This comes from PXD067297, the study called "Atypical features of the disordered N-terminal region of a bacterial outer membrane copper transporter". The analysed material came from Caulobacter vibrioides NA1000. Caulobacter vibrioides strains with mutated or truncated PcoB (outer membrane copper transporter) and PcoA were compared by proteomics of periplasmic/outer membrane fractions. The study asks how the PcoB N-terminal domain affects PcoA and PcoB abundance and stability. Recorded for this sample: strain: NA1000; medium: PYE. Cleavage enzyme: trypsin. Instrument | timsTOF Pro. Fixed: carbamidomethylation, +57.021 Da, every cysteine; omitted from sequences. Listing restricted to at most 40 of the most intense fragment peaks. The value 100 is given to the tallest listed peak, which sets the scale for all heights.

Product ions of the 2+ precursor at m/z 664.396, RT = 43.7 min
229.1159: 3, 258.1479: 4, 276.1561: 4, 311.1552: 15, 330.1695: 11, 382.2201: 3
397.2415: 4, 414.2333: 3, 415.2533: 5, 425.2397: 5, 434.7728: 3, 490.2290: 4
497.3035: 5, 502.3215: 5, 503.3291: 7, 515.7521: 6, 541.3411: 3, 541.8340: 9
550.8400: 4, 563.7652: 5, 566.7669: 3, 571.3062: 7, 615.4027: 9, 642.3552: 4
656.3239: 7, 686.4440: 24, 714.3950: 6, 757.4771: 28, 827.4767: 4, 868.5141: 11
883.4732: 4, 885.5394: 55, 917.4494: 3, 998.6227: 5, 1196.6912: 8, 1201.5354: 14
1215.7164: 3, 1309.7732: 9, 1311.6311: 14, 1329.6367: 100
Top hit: LDTIQAAILIEK (prob. 0.99)
Modified residues: none | Chemical formula: C60H106N14O19 | Cleavages seen: 8 of 11 | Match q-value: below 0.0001 | Protein match: 3-amino-5-hydroxybenzoic acid synthase family (CCNA_03726, A0A0H3CCY7) | Species: Caulobacter vibrioides | Precursor neutral mass: 1326.777 Da | Order not fixed by the main ion series: L1-D2, E11-K12
Peak annotations: 229.1159 (b(2)) | 258.1479 (y(2)-H2O) | 276.1561 (y(2)) | 330.1695 (b(3)) | 414.2333 (internal-TIQA) | 425.2397 (b(4)-H2O) | 502.3215 (y(4)) | 541.3411 (y(10)-H2O 2+) | 541.8340 (y(10)-NH3 2+) | 571.3062 (b(5)) | 615.4027 (y(5)) | 642.3552 (b(6)) | 686.4440 (y(6)) | 757.4771 (y(7)) | 868.5141 (y(8)-NH3) | 885.5394 (y(8)) | 998.6227 (y(9)) | 1196.6912 (y(11)-H2O)